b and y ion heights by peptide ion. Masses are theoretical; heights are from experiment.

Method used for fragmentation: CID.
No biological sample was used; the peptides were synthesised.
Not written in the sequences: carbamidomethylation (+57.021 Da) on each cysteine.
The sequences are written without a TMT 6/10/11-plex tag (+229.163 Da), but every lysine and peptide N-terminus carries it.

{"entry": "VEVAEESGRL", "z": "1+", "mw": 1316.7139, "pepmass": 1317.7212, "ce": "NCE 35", "msms": [[432.2565, 19, "y4"], [458.2812, 32, "b2"], [557.3496, 32, "b3"], [561.2991, 30, "y5"], [628.3867, 38, "b4"], [690.3417, 5, "y6"], [757.4293, 60, "b5"], [761.3788, 9, "y7"], [860.4472, 93, "y8"], [886.4719, 69, "b6"], [973.5040, 31, "b7"], [989.4898, 7, "y9"], [1030.5254, 20, "b8"], [1186.6266, 100, "b9"]]}

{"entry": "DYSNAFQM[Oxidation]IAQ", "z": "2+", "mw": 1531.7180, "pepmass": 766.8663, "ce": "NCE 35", "msms": [[218.1135, 10, "y2"], [331.1976, 10, "y3"], [345.1971, 15, "b1"], [478.2330, 25, "y4"], [508.2605, 20, "b2"], [595.2925, 15, "b3"], [606.2916, 40, "y5"], [709.3354, 30, "b4"], [780.3726, 50, "b5"], [824.3971, 15, "y7"], [927.4410, 65, "b6"], [938.4400, 10, "y8"], [1025.4720, 10, "y9"], [1055.4995, 60, "b7"], [1188.5354, 15, "y10"], [1202.5349, 40, "b8"], [1315.6190, 100, "b9"], [1386.6561, 80, "b10"]]}

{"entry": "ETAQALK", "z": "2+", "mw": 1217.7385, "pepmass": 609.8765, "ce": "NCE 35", "msms": [[344.7314, 7, "y4(2+)"], [359.2128, 61, "b1"], [376.2757, 100, "y1"], [380.2499, 1, "y5(2+)"], [460.2605, 37, "b2"], [489.3598, 45, "y2"], [531.2976, 54, "b3"], [560.3969, 66, "y3"], [659.3562, 44, "b4"], [688.4555, 41, "y4"], [730.3933, 55, "b5"], [759.4926, 54, "y5"], [843.4774, 67, "b6"], [860.5403, 93, "y6"]]}

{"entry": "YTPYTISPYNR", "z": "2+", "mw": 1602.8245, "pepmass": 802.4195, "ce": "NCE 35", "msms": [[375.2007, 3, "y6(2+)"], [393.2336, 36, "b1"], [494.2812, 41, "b2"], [507.2562, 1, "y8(2+)"], [549.2780, 15, "y4"], [606.3064, 2, "y10(2+)"], [636.3100, 19, "y5"], [749.3940, 13, "y6"], [754.3973, 14, "b4"], [850.4418, 11, "y7"], [855.4450, 17, "b5"], [968.5291, 20, "b6"], [1013.5051, 6, "y8"], [1055.5610, 32, "b7"], [1110.5579, 100, "y9"], [1211.6055, 37, "y10"], [1315.6771, 3, "b9"], [1429.7201, 8, "b10"]]}

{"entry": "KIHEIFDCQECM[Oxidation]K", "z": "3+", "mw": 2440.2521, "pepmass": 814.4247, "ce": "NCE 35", "msms": [[376.2757, 24, "y1"], [419.2892, 24, "b3(2+)"], [483.8105, 59, "b4(2+)"], [523.3112, 6, "y2"], [540.3525, 41, "b5(2+)"], [550.7404, 12, "y6(2+)"], [587.4281, 35, "b1"], [613.8867, 47, "b6(2+)"], [671.4002, 100, "b7(2+)"], [683.3418, 18, "y3"], [700.5121, 12, "b2"], [751.4155, 18, "b8(2+)"], [879.9661, 29, "b10(2+)"], [940.4429, 6, "y5"], [959.9814, 18, "b11(2+)"], [1033.4991, 18, "b12(2+)"], [1100.4736, 35, "y6"], [1215.5005, 12, "y7"], [1362.5690, 12, "y8"]]}

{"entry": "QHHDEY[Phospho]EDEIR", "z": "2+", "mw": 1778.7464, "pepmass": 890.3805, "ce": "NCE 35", "msms": [[288.2030, 32, "y2"], [331.1612, 4, "y5(2+)"], [358.2288, 28, "b1"], [417.2456, 27, "y3"], [452.6761, 1, "y6(2+)"], [495.2877, 21, "b2"], [517.1973, 2, "y7(2+)"], [532.2725, 13, "y4"], [560.2266, 6, "b6(2+)"], [632.3466, 19, "b3"], [643.2402, 4, "y9(2+)"], [661.3151, 3, "y5"], [682.2613, 11, "b8(2+)"], [711.7697, 1, "y10(2+)"], [747.3735, 100, "b4"], [803.3246, 23, "b10(2+)"], [876.4161, 20, "b5"], [904.3448, 13, "y6"], [1033.3875, 21, "y7"], [1119.4458, 3, "b6"], [1148.4143, 12, "y8"], [1248.4884, 5, "b7"], [1285.4733, 21, "y9"], [1363.5154, 16, "b8"], [1422.5321, 7, "y10"], [1492.5580, 5, "b9"], [1605.6420, 1, "b10"]]}

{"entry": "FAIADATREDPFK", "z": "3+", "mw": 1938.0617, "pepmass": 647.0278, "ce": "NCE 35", "msms": [[376.2757, 7, "y1"], [377.2386, 4, "b1"], [448.2757, 3, "b2"], [523.3442, 1, "y2"], [538.3085, 2, "b8(2+)"], [561.3598, 3, "b3"], [596.8298, 33, "y8(2+)"], [602.8298, 4, "b9(2+)"], [620.3969, 67, "y3"], [632.3969, 6, "b4"], [660.3433, 100, "b10(2+)"], [689.8618, 2, "y10(2+)"], [735.4238, 2, "y4"], [746.4039, 3, "y11(2+)"], [747.4238, 25, "b5"], [781.9224, 5, "y12(2+)"], [818.4610, 2, "b6"], [864.4664, 1, "y5"]]}

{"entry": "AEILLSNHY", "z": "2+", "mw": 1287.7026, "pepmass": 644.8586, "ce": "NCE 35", "msms": [[301.2073, 10, "b1"], [319.1401, 23, "y2"], [430.2499, 11, "b2"], [433.1830, 6, "y3"], [520.2150, 13, "y4"], [543.3340, 15, "b3"], [554.3217, 100, "b8(2+)"], [633.2991, 5, "y5"], [656.4180, 29, "b4"], [746.3832, 4, "y6"], [769.5021, 45, "b5"], [856.5341, 25, "b6"], [859.4672, 4, "y7"], [970.5771, 70, "b7"], [988.5098, 1, "y8"]]}

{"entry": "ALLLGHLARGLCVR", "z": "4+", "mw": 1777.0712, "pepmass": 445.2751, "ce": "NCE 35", "msms": [[175.1190, 1, "y1"], [301.2073, 2, "b1"], [361.2064, 50, "y9(3+)"], [380.7160, 32, "y6(2+)"], [392.2589, 4, "b9(3+)"], [411.2661, 1, "b10(3+)"], [414.2914, 20, "b2"], [416.2345, 27, "y7(2+)"], [417.7736, 40, "b6(2+)"], [434.2180, 4, "y3"], [472.7766, 56, "y8(2+)"], [474.3156, 7, "b7(2+)"], [493.2976, 2, "y13(3+)"], [502.3043, 3, "b12(3+)"], [527.3754, 51, "b3"], [535.3271, 2, "b13(3+)"], [541.3060, 36, "y9(2+)"], [569.8167, 100, "y10(2+)"], [604.3235, 2, "y5"], [626.3588, 27, "y11(2+)"], [640.4595, 9, "b4"], [697.4810, 17, "b5"]]}

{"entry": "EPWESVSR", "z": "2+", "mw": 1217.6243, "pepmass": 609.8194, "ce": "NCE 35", "msms": [[175.1190, 3, "y1"], [262.1510, 2, "y2"], [359.2128, 52, "b1"], [361.2194, 1, "y3"], [430.7167, 3, "y7(2+)"], [448.2514, 35, "y4"], [456.2656, 4, "b2"], [577.2940, 11, "y5"], [642.3448, 9, "b3"], [763.3734, 3, "y6"], [771.3875, 34, "b4"], [858.4195, 11, "b5"], [860.4261, 100, "y7"], [957.4879, 12, "b6"], [1044.5199, 11, "b7"]]}